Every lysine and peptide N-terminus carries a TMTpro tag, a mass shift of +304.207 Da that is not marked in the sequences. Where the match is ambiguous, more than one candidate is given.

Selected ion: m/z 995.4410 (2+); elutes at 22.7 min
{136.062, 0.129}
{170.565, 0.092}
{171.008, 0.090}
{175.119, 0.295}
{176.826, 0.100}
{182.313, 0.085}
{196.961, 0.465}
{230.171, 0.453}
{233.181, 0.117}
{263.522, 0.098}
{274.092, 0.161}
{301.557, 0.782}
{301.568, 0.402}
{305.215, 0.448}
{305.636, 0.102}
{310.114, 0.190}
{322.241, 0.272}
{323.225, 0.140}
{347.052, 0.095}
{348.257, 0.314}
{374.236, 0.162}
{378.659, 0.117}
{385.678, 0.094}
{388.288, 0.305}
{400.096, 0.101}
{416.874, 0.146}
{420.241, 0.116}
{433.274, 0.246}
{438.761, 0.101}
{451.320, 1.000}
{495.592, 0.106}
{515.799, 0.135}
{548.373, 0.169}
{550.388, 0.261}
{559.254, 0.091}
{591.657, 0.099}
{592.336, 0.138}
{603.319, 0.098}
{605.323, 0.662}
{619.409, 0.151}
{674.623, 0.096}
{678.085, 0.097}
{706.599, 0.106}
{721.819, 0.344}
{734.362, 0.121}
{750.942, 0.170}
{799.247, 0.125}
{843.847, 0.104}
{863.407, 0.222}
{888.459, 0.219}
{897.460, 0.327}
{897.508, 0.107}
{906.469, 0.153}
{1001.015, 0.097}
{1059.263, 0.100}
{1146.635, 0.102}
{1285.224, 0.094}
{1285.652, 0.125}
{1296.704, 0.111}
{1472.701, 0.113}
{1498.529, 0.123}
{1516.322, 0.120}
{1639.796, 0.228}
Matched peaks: 451.320 (y1), 550.388 (y2), 433.274 (b1), 605.323 (b3), 734.362 (b4), 863.407 (b5), 619.409 (y3-H3PO4), 305.215 (cleaved tag)
Top hit: QGDEES(+79.97)ENS(+79.97)VK
Match probability: 99%
PTMs: phosphorylation on S6 and phosphorylation on S9; Formula: C63[13C]14H128N16[15N]4O36P2; Calculated mass: 1988.8626 Da; Mass error: +2.4 ppm; Share of listed intensity explained: 25%; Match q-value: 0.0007; From protein: Adenylate cyclase type 9 (Adcy9, P51830); Neutral mass: 1988.867 Da; Stretches of unproven order: G2-D3, S6-S9

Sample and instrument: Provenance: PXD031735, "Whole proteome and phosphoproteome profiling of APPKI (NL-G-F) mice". The sample is from Mus musculus. Digested with trypsin. MS2 spectra: HCD, acquired on Q Exactive HF.